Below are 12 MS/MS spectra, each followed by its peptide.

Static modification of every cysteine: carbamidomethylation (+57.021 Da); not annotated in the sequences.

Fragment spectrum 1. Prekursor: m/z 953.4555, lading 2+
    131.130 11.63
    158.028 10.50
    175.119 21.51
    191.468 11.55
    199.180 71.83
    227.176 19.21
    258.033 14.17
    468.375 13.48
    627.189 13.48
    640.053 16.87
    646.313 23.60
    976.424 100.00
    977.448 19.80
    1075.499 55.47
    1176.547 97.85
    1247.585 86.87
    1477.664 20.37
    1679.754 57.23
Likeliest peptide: LISDTEATVTNDLEGGDR
Estimated confidence: 90%
Alternatives: -
Formula: C77H128N22O34; Matched intensity: 83%; Cleavages seen: 8 of 17
Identified fragments:
    131.130 11.63 (none)
    158.028 10.50 (none)
    175.119 21.51 (y1)
    191.468 11.55 (none)
    199.180 71.83 (a2)
    227.176 19.21 (b2)
    258.033 14.17 (none)
    468.375 13.48 (none)
    627.189 13.48 (none)
    640.053 16.87 (none)
    646.313 23.60 (y6)
    976.424 100.00 (y9)
    977.448 19.80 (none)
    1075.499 55.47 (y10)
    1176.547 97.85 (y11)
    1247.585 86.87 (y12)
    1477.664 20.37 (y14)
    1679.754 57.23 (y16)

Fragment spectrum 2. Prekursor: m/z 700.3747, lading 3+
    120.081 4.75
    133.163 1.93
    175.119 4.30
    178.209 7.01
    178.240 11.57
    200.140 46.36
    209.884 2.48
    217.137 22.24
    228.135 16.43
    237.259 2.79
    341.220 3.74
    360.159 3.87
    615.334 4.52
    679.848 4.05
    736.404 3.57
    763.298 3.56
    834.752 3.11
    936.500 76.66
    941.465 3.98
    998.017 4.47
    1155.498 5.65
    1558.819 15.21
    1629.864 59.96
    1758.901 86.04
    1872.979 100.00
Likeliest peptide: NILEASIETEAQRENLLR
Estimated confidence: 90%
Alternatives: -
Formula: C88H151N27O32; Matched intensity: 64%; Cleavages seen: 8 of 17; Protein's organism: Trichoplusia ni
Identified fragments:
    120.081 4.75 (none)
    133.163 1.93 (none)
    175.119 4.30 (y1)
    178.209 7.01 (none)
    178.240 11.57 (none)
    200.140 46.36 (a2)
    209.884 2.48 (none)
    217.137 22.24 (none)
    228.135 16.43 (b2)
    237.259 2.79 (none)
    341.220 3.74 (b3)
    360.159 3.87 (none)
    615.334 4.52 (y10++)
    679.848 4.05 (y11++)
    736.404 3.57 (y12++)
    763.298 3.56 (none)
    834.752 3.11 (none)
    936.500 76.66 (y16++)
    941.465 3.98 (none)
    998.017 4.47 (none)
    1155.498 5.65 (none)
    1558.819 15.21 (y13)
    1629.864 59.96 (y14)
    1758.901 86.04 (y15)
    1872.979 100.00 (none)

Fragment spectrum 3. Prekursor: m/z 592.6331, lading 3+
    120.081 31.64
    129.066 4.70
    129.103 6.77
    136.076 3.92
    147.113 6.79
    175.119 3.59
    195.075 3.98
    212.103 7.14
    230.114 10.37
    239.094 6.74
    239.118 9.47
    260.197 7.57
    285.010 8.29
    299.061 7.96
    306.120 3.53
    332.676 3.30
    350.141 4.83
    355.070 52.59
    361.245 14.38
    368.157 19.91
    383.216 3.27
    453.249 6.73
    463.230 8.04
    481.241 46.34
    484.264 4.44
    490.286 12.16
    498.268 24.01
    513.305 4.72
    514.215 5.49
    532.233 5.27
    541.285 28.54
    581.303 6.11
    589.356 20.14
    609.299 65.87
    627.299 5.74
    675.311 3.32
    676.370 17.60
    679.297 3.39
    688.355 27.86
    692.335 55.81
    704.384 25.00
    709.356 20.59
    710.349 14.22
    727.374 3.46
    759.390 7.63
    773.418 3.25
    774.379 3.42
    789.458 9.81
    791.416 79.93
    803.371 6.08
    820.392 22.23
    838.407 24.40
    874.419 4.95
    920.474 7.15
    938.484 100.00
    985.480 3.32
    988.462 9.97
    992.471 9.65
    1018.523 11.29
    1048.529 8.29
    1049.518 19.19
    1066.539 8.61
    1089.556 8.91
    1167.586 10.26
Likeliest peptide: HTELQTQFSDVETLK
Estimated confidence: 99%
Alternatives: -
Formula: C77H122N20O28; Matched intensity: 65%; Cleavages seen: 12 of 14; Protein's organism: Trichoplusia ni
Identified fragments:
    120.081 31.64 (imm. F)
    129.066 4.70 (none)
    129.103 6.77 (y1-H2O)
    136.076 3.92 (none)
    147.113 6.79 (y1)
    175.119 3.59 (none)
    195.075 3.98 (none)
    212.103 7.14 (int(QT-H2O))
    230.114 10.37 (int(QT))
    239.094 6.74 (none)
    239.118 9.47 (none)
    260.197 7.57 (y2)
    285.010 8.29 (none)
    299.061 7.96 (none)
    306.120 3.53 (none)
    332.676 3.30 (none)
    350.141 4.83 (none)
    355.070 52.59 (none)
    361.245 14.38 (y3)
    368.157 19.91 (b3)
    383.216 3.27 (none)
    453.249 6.73 (a4)
    463.230 8.04 (b4-H2O)
    481.241 46.34 (b4)
    484.264 4.44 (none)
    490.286 12.16 (y4)
    498.268 24.01 (none)
    513.305 4.72 (none)
    514.215 5.49 (none)
    532.233 5.27 (none)
    541.285 28.54 (none)
    581.303 6.11 (a5)
    589.356 20.14 (y5)
    609.299 65.87 (b5)
    627.299 5.74 (none)
    675.311 3.32 (none)
    676.370 17.60 (none)
    679.297 3.39 (none)
    688.355 27.86 (none)
    692.335 55.81 (b6-H2O)
    704.384 25.00 (y6)
    709.356 20.59 (none)
    710.349 14.22 (b6)
    727.374 3.46 (none)
    759.390 7.63 (none)
    773.418 3.25 (none)
    774.379 3.42 (none)
    789.458 9.81 (none)
    791.416 79.93 (y7)
    803.371 6.08 (none)
    820.392 22.23 (b7-H2O)
    838.407 24.40 (b7)
    874.419 4.95 (none)
    920.474 7.15 (y8-H2O)
    938.484 100.00 (y8)
    985.480 3.32 (b8)
    988.462 9.97 (none)
    992.471 9.65 (none)
    1018.523 11.29 (none)
    1048.529 8.29 (y9-H2O)
    1049.518 19.19 (y9-NH3)
    1066.539 8.61 (y9)
    1089.556 8.91 (none)
    1167.586 10.26 (y10)

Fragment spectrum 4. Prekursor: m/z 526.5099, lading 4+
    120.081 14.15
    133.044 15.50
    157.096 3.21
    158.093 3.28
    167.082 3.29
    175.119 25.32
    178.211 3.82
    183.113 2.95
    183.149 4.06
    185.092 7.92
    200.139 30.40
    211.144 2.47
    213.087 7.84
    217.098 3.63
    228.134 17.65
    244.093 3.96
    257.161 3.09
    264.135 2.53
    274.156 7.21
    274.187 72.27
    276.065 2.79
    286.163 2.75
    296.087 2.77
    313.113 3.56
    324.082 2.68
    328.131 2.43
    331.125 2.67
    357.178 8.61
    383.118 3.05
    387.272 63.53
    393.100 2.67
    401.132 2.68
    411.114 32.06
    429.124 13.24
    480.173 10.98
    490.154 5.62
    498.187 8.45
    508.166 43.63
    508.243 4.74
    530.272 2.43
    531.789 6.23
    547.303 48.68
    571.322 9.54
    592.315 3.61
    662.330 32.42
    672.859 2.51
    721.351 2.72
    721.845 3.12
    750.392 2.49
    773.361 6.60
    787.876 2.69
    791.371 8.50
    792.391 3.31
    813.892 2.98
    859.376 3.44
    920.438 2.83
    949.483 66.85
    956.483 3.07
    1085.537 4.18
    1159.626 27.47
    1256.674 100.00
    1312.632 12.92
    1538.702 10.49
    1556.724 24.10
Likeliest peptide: NLEYHKPISTEEDCIVR
Estimated confidence: 99%
Alternatives: -
Formula: C90H143N25O31S; Matched intensity: 47%; Cleavages seen: 10 of 16
Identified fragments:
    120.081 14.15 (none)
    133.044 15.50 (imm. C(cam))
    157.096 3.21 (none)
    158.093 3.28 (y1-NH3)
    167.082 3.29 (none)
    175.119 25.32 (y1)
    178.211 3.82 (none)
    183.113 2.95 (none)
    183.149 4.06 (int(PI-CO))
    185.092 7.92 (none)
    200.139 30.40 (a2)
    211.144 2.47 (int(PI))
    213.087 7.84 (none)
    217.098 3.63 (none)
    228.134 17.65 (b2)
    244.093 3.96 (none)
    257.161 3.09 (y2-NH3)
    264.135 2.53 (none)
    274.156 7.21 (y4++)
    274.187 72.27 (y2)
    276.065 2.79 (int(DC))
    286.163 2.75 (none)
    296.087 2.77 (none)
    313.113 3.56 (none)
    324.082 2.68 (none)
    328.131 2.43 (none)
    331.125 2.67 (none)
    357.178 8.61 (b3)
    383.118 3.05 (none)
    387.272 63.53 (y3)
    393.100 2.67 (none)
    401.132 2.68 (none)
    411.114 32.06 (none)
    429.124 13.24 (none)
    480.173 10.98 (none)
    490.154 5.62 (none)
    498.187 8.45 (none)
    508.166 43.63 (none)
    508.243 4.74 (none)
    530.272 2.43 (y4-NH3)
    531.789 6.23 (none)
    547.303 48.68 (y4)
    571.322 9.54 (none)
    592.315 3.61 (b10++)
    662.330 32.42 (y5)
    672.859 2.51 (none)
    721.351 2.72 (b12++)
    721.845 3.12 (none)
    750.392 2.49 (none)
    773.361 6.60 (y6-H2O)
    787.876 2.69 (none)
    791.371 8.50 (y6)
    792.391 3.31 (y13++)
    813.892 2.98 (none)
    859.376 3.44 (none)
    920.438 2.83 (none)
    949.483 66.85 (none)
    956.483 3.07 (none)
    1085.537 4.18 (none)
    1159.626 27.47 (none)
    1256.674 100.00 (none)
    1312.632 12.92 (none)
    1538.702 10.49 (b13-H2O)
    1556.724 24.10 (b13)

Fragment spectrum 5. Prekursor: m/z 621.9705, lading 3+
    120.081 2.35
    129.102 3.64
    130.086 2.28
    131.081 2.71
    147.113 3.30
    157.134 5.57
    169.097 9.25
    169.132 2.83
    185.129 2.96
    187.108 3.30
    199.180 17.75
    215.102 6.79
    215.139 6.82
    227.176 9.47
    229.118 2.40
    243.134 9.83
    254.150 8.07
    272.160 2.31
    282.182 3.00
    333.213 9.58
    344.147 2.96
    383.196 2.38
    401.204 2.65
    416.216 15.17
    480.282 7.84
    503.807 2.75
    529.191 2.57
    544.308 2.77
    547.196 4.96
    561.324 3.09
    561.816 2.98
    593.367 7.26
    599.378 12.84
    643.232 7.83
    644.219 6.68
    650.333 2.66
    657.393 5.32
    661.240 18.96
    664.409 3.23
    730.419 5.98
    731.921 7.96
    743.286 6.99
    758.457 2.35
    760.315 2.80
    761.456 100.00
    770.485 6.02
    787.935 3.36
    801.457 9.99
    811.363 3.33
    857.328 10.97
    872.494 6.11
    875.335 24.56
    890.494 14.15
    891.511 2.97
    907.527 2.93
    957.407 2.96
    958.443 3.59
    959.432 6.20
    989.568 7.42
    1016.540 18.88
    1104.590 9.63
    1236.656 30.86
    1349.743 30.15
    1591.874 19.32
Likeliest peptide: QSSDENVDVEPALFSVK
Estimated confidence: 99%
Alternatives: -
Formula: C80H126N20O31; Matched intensity: 53%; Cleavages seen: 11 of 16; Protein's organism: Trichoplusia ni
Identified fragments:
    120.081 2.35 (imm. F)
    129.102 3.64 (y1-H2O)
    130.086 2.28 (y1-NH3)
    131.081 2.71 (none)
    147.113 3.30 (y1)
    157.134 5.57 (int(AL-CO))
    169.097 9.25 (int(PA))
    169.132 2.83 (none)
    185.129 2.96 (int(AL))
    187.108 3.30 (int(SV))
    199.180 17.75 (none)
    215.102 6.79 (int(VD))
    215.139 6.82 (none)
    227.176 9.47 (none)
    229.118 2.40 (int(VE))
    243.134 9.83 (none)
    254.150 8.07 (none)
    272.160 2.31 (none)
    282.182 3.00 (int(PAL))
    333.213 9.58 (y3)
    344.147 2.96 (int(DVE))
    383.196 2.38 (none)
    401.204 2.65 (none)
    416.216 15.17 (none)
    480.282 7.84 (y4)
    503.807 2.75 (none)
    529.191 2.57 (b5-H2O)
    544.308 2.77 (none)
    547.196 4.96 (b5)
    561.324 3.09 (none)
    561.816 2.98 (none)
    593.367 7.26 (y5)
    599.378 12.84 (none)
    643.232 7.83 (b6-H2O)
    644.219 6.68 (b6-NH3)
    650.333 2.66 (none)
    657.393 5.32 (none)
    661.240 18.96 (b6)
    664.409 3.23 (y6)
    730.419 5.98 (none)
    731.921 7.96 (none)
    743.286 6.99 (b7-NH3)
    758.457 2.35 (none)
    760.315 2.80 (b7)
    761.456 100.00 (y7)
    770.485 6.02 (none)
    787.935 3.36 (none)
    801.457 9.99 (none)
    811.363 3.33 (none)
    857.328 10.97 (b8-H2O)
    872.494 6.11 (y8-H2O)
    875.335 24.56 (b8)
    890.494 14.15 (y8)
    891.511 2.97 (none)
    907.527 2.93 (none)
    957.407 2.96 (none)
    958.443 3.59 (none)
    959.432 6.20 (none)
    989.568 7.42 (y9)
    1016.540 18.88 (none)
    1104.590 9.63 (y10)
    1236.656 30.86 (none)
    1349.743 30.15 (none)
    1591.874 19.32 (none)

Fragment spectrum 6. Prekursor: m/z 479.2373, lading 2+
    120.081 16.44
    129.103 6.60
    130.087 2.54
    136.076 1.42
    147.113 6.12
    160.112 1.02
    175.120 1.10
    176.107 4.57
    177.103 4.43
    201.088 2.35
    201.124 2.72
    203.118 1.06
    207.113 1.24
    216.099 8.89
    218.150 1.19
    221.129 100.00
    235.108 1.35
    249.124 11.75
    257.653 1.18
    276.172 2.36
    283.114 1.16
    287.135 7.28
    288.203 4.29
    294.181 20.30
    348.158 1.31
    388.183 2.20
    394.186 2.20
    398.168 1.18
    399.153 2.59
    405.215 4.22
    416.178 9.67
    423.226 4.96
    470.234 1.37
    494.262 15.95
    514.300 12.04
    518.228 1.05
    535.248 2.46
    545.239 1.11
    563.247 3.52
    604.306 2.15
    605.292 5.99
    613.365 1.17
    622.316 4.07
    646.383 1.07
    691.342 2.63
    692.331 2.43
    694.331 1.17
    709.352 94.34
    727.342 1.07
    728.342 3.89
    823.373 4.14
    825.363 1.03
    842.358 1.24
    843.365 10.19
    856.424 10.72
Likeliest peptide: TFSQAEFK
Estimated confidence: 99%
Alternatives: -
Formula: C44H64N10O14; Matched intensity: 83%; Cleavages seen: 7 of 7; Protein's organism: Trichoplusia ni
Identified fragments:
    120.081 16.44 (imm. F)
    129.103 6.60 (y1-H2O)
    130.087 2.54 (y1-NH3)
    136.076 1.42 (none)
    147.113 6.12 (y1)
    160.112 1.02 (none)
    175.120 1.10 (none)
    176.107 4.57 (none)
    177.103 4.43 (none)
    201.088 2.35 (int(AE))
    201.124 2.72 (none)
    203.118 1.06 (none)
    207.113 1.24 (int(FS-CO))
    216.099 8.89 (int(SQ))
    218.150 1.19 (none)
    221.129 100.00 (a2)
    235.108 1.35 (int(FS))
    249.124 11.75 (b2)
    257.653 1.18 (none)
    276.172 2.36 (y2-H2O)
    283.114 1.16 (none)
    287.135 7.28 (int(SQA))
    288.203 4.29 (none)
    294.181 20.30 (y2)
    348.158 1.31 (int(AEF))
    388.183 2.20 (none)
    394.186 2.20 (none)
    398.168 1.18 (none)
    399.153 2.59 (none)
    405.215 4.22 (y3-H2O)
    416.178 9.67 (int(SQAE))
    423.226 4.96 (y3)
    470.234 1.37 (precursor-H2O++)
    494.262 15.95 (y4)
    514.300 12.04 (none)
    518.228 1.05 (b5-NH3)
    535.248 2.46 (b5)
    545.239 1.11 (none)
    563.247 3.52 (none)
    604.306 2.15 (y5-H2O)
    605.292 5.99 (y5-NH3)
    613.365 1.17 (none)
    622.316 4.07 (y5)
    646.383 1.07 (none)
    691.342 2.63 (y6-H2O)
    692.331 2.43 (y6-NH3)
    694.331 1.17 (none)
    709.352 94.34 (y6)
    727.342 1.07 (none)
    728.342 3.89 (none)
    823.373 4.14 (none)
    825.363 1.03 (none)
    842.358 1.24 (none)
    843.365 10.19 (none)
    856.424 10.72 (y7)

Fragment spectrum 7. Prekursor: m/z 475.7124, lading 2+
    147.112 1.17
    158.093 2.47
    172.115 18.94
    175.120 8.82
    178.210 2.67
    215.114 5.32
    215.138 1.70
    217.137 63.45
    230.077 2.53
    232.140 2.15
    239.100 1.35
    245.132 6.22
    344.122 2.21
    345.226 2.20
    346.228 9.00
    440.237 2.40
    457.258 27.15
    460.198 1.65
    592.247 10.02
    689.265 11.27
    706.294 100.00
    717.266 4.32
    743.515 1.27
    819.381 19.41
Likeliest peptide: MINDNMGR
Estimated confidence: 99%
Alternatives: -
Formula: C36H63N13O13S2; Matched intensity: 77%; Cleavages seen: 5 of 7
Identified fragments:
    147.112 1.17 (none)
    158.093 2.47 (y1-NH3)
    172.115 18.94 (none)
    175.120 8.82 (y1)
    178.210 2.67 (none)
    215.114 5.32 (y2-NH3)
    215.138 1.70 (none)
    217.137 63.45 (a2)
    230.077 2.53 (int(ND))
    232.140 2.15 (y2)
    239.100 1.35 (none)
    245.132 6.22 (b2)
    344.122 2.21 (int(NDN))
    345.226 2.20 (none)
    346.228 9.00 (none)
    440.237 2.40 (none)
    457.258 27.15 (none)
    460.198 1.65 (y4-NH3)
    592.247 10.02 (y5)
    689.265 11.27 (y6-NH3)
    706.294 100.00 (y6)
    717.266 4.32 (none)
    743.515 1.27 (none)
    819.381 19.41 (y7)

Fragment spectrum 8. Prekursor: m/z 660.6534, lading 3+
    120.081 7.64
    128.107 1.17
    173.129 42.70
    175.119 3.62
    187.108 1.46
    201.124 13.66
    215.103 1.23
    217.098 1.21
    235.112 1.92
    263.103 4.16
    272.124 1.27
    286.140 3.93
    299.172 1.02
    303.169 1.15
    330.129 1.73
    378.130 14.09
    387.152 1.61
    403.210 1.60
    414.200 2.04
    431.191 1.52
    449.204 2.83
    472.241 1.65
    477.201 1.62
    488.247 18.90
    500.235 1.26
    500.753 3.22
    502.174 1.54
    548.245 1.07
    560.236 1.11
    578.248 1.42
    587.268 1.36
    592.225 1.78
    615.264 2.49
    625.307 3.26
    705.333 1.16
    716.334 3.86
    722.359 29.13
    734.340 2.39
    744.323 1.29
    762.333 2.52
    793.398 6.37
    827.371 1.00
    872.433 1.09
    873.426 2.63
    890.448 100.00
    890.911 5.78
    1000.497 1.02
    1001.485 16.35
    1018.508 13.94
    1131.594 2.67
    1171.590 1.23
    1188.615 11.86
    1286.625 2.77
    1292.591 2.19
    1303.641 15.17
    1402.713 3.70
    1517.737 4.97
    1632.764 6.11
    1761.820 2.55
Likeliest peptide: TVFDDVDGLQPAPHPTDR
Estimated confidence: 99%
Alternatives: -
Formula: C86H130N24O30; Matched intensity: 90%; Cleavages seen: 14 of 17
Identified fragments:
    120.081 7.64 (imm. F)
    128.107 1.17 (none)
    173.129 42.70 (a2)
    175.119 3.62 (y1)
    187.108 1.46 (int(DV-CO))
    201.124 13.66 (b2)
    215.103 1.23 (int(DV))
    217.098 1.21 (none)
    235.112 1.92 (none)
    263.103 4.16 (int(FD))
    272.124 1.27 (int(VDG))
    286.140 3.93 (int(DGL))
    299.172 1.02 (int(GLQ))
    303.169 1.15 (none)
    330.129 1.73 (int(DDV))
    378.130 14.09 (int(FDD))
    387.152 1.61 (int(DVDG))
    403.210 1.60 (int(PAPH))
    414.200 2.04 (int(DGLQ))
    431.191 1.52 (none)
    449.204 2.83 (none)
    472.241 1.65 (none)
    477.201 1.62 (int(VFDD))
    488.247 18.90 (y4)
    500.235 1.26 (none)
    500.753 3.22 (y9-H2O++)
    502.174 1.54 (none)
    548.245 1.07 (int(PHPTD))
    560.236 1.11 (b5-H2O)
    578.248 1.42 (b5)
    587.268 1.36 (none)
    592.225 1.78 (none)
    615.264 2.49 (none)
    625.307 3.26 (y5)
    705.333 1.16 (y6-NH3)
    716.334 3.86 (none)
    722.359 29.13 (y6)
    734.340 2.39 (none)
    744.323 1.29 (none)
    762.333 2.52 (none)
    793.398 6.37 (y7)
    827.371 1.00 (none)
    872.433 1.09 (y8-H2O)
    873.426 2.63 (y8-NH3)
    890.448 100.00 (y8)
    890.911 5.78 (none)
    1000.497 1.02 (y9-H2O)
    1001.485 16.35 (y9-NH3)
    1018.508 13.94 (y9)
    1131.594 2.67 (y10)
    1171.590 1.23 (y11-NH3)
    1188.615 11.86 (y11)
    1286.625 2.77 (y12-NH3)
    1292.591 2.19 (none)
    1303.641 15.17 (y12)
    1402.713 3.70 (y13)
    1517.737 4.97 (y14)
    1632.764 6.11 (y15)
    1761.820 2.55 (y16-H2O)

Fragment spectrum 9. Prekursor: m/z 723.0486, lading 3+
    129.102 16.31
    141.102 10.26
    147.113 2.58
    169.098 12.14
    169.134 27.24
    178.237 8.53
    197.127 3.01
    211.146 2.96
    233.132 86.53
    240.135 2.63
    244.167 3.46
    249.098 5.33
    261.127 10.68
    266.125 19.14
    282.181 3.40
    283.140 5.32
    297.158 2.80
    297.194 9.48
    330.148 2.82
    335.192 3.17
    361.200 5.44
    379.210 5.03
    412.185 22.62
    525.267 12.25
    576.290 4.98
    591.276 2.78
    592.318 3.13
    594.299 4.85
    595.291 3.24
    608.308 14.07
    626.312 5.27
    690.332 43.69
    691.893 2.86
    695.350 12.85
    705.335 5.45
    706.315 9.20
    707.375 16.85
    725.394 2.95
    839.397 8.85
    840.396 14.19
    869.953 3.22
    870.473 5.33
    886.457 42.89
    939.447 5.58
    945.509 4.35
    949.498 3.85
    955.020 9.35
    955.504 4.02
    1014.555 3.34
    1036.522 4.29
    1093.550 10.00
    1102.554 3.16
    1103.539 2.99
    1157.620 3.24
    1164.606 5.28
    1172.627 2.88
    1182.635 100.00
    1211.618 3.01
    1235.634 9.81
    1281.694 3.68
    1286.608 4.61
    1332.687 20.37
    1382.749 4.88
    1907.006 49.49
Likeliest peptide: M(+15.99)LPANELTVPAKPVPEETSK
Estimated confidence: 90%
Alternatives: -
Formula: C95H159N23O32S; Matched intensity: 64%; Cleavages seen: 9 of 19; Protein's organism: Trichoplusia ni
Identified fragments:
    129.102 16.31 (y1-H2O)
    141.102 10.26 (int(PA-CO))
    147.113 2.58 (y1)
    169.098 12.14 (int(PA))
    169.134 27.24 (none)
    178.237 8.53 (none)
    197.127 3.01 (none)
    211.146 2.96 (int(LP))
    233.132 86.53 (a2)
    240.135 2.63 (none)
    244.167 3.46 (none)
    249.098 5.33 (none)
    261.127 10.68 (b2)
    266.125 19.14 (none)
    282.181 3.40 (int(LPA))
    283.140 5.32 (int(PAN))
    297.158 2.80 (none)
    297.194 9.48 (int(PAK))
    330.148 2.82 (none)
    335.192 3.17 (y3)
    361.200 5.44 (none)
    379.210 5.03 (none)
    412.185 22.62 (int(PANE))
    525.267 12.25 (int(PANEL))
    576.290 4.98 (none)
    591.276 2.78 (none)
    592.318 3.13 (none)
    594.299 4.85 (none)
    595.291 3.24 (none)
    608.308 14.07 (b6-CH4SO)
    626.312 5.27 (int(PANELT))
    690.332 43.69 (y6)
    691.893 2.86 (y13++)
    695.350 12.85 (none)
    705.335 5.45 (none)
    706.315 9.20 (none)
    707.375 16.85 (none)
    725.394 2.95 (none)
    839.397 8.85 (none)
    840.396 14.19 (none)
    869.953 3.22 (y16++)
    870.473 5.33 (none)
    886.457 42.89 (y8)
    939.447 5.58 (none)
    945.509 4.35 (y18-NH3++)
    949.498 3.85 (none)
    955.020 9.35 (none)
    955.504 4.02 (none)
    1014.555 3.34 (y9)
    1036.522 4.29 (none)
    1093.550 10.00 (none)
    1102.554 3.16 (none)
    1103.539 2.99 (none)
    1157.620 3.24 (none)
    1164.606 5.28 (y11-H2O)
    1172.627 2.88 (none)
    1182.635 100.00 (y11)
    1211.618 3.01 (none)
    1235.634 9.81 (none)
    1281.694 3.68 (b12)
    1286.608 4.61 (none)
    1332.687 20.37 (none)
    1382.749 4.88 (y13)
    1907.006 49.49 (y18)

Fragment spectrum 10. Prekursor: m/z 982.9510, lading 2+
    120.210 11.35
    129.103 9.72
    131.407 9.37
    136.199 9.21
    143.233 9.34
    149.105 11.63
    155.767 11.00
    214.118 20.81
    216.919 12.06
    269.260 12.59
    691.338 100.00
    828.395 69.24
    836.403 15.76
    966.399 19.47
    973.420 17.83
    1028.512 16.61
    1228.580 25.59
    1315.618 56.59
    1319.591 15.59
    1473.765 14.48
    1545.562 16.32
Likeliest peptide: VNESGYSAESLHGSANSQK
Estimated confidence: 90%
Alternatives: -
Formula: C80H125N25O33; Matched intensity: 62%; Cleavages seen: 6 of 18; Protein's organism: Trichoplusia ni
Identified fragments:
    120.210 11.35 (none)
    129.103 9.72 (y1-H2O)
    131.407 9.37 (none)
    136.199 9.21 (none)
    143.233 9.34 (none)
    149.105 11.63 (none)
    155.767 11.00 (none)
    214.118 20.81 (b2)
    216.919 12.06 (none)
    269.260 12.59 (none)
    691.338 100.00 (y7)
    828.395 69.24 (y8)
    836.403 15.76 (none)
    966.399 19.47 (none)
    973.420 17.83 (none)
    1028.512 16.61 (y10)
    1228.580 25.59 (y12)
    1315.618 56.59 (y13)
    1319.591 15.59 (none)
    1473.765 14.48 (none)
    1545.562 16.32 (none)

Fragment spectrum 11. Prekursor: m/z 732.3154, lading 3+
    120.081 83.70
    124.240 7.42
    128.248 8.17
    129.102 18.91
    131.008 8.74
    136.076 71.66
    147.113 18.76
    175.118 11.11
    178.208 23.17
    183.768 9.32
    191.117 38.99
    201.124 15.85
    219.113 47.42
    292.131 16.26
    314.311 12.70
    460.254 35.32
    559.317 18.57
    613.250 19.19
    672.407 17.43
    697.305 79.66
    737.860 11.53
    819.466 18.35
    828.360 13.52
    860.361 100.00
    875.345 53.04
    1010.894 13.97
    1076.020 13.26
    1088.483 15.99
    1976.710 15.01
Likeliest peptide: AFEPDGLDDFDIYSNMSMK
Estimated confidence: 90%
Alternatives: -
Formula: C96H139N21O34S2; Matched intensity: 60%; Cleavages seen: 5 of 18; Protein's organism: Trichoplusia ni
Identified fragments:
    120.081 83.70 (imm. F)
    124.240 7.42 (none)
    128.248 8.17 (none)
    129.102 18.91 (y1-H2O)
    131.008 8.74 (none)
    136.076 71.66 (imm. Y)
    147.113 18.76 (y1)
    175.118 11.11 (none)
    178.208 23.17 (none)
    183.768 9.32 (none)
    191.117 38.99 (a2)
    201.124 15.85 (none)
    219.113 47.42 (b2)
    292.131 16.26 (none)
    314.311 12.70 (none)
    460.254 35.32 (none)
    559.317 18.57 (none)
    613.250 19.19 (int(PDGLDD))
    672.407 17.43 (none)
    697.305 79.66 (y6)
    737.860 11.53 (none)
    819.466 18.35 (none)
    828.360 13.52 (none)
    860.361 100.00 (y7)
    875.345 53.04 (none)
    1010.894 13.97 (none)
    1076.020 13.26 (none)
    1088.483 15.99 (y9)
    1976.710 15.01 (none)

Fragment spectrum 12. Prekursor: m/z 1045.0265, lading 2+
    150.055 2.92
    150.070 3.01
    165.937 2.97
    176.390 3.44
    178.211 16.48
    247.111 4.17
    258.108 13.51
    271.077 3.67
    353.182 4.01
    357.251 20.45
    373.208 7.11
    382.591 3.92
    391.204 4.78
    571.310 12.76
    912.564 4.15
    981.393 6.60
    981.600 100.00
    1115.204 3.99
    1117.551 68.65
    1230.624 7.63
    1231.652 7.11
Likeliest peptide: EQLQSSSVIPYTNAPTPEK
Estimated confidence: 90%
Alternatives: -
Formula: C91H145N23O33; Matched intensity: 35%; Cleavages seen: 4 of 18; Protein's organism: Trichoplusia ni
Identified fragments:
    150.055 2.92 (none)
    150.070 3.01 (none)
    165.937 2.97 (none)
    176.390 3.44 (none)
    178.211 16.48 (none)
    247.111 4.17 (none)
    258.108 13.51 (b2)
    271.077 3.67 (none)
    353.182 4.01 (b3-H2O)
    357.251 20.45 (none)
    373.208 7.11 (y3)
    382.591 3.92 (none)
    391.204 4.78 (none)
    571.310 12.76 (y5)
    912.564 4.15 (none)
    981.393 6.60 (none)
    981.600 100.00 (none)
    1115.204 3.99 (none)
    1117.551 68.65 (y10)
    1230.624 7.63 (none)
    1231.652 7.11 (none)

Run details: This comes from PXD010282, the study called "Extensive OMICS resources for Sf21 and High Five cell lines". Species listed for the study: Spodoptera frugiperda and Trichoplusia ni. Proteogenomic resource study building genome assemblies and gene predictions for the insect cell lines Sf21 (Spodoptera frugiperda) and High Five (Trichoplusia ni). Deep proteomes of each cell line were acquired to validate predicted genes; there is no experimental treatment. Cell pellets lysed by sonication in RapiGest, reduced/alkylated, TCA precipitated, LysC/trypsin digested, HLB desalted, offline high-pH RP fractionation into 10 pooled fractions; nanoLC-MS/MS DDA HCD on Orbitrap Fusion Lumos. The enzyme used for digestion was trypsin. Note that fragments of known charge are reported as if singly charged.